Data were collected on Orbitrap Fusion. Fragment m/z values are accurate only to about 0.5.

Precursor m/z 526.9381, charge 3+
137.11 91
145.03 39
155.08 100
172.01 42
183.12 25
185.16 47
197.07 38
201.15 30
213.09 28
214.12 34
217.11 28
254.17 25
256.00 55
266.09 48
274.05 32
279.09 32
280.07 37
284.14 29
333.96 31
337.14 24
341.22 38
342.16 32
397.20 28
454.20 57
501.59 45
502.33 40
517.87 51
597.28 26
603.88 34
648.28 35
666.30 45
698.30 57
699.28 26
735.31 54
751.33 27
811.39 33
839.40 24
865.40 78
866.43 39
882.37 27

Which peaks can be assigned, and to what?
155.08 -> y1 | 137.11 -> y1-H2O | 865.40 -> y9 | 454.20 -> y4 | 256.00 -> b3-H2O | 501.59 -> y10^2 | 666.30 -> y6 | 145.03 -> b2 | 866.43 -> y9 M+1 | 341.22 -> y3 | 603.88 -> y12^2 | 274.05 -> b3 | 254.17 -> y2

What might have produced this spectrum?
{"GSEVGFHGAAPDISVK(+8)": 0.99}

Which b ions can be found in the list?
b2 and b3.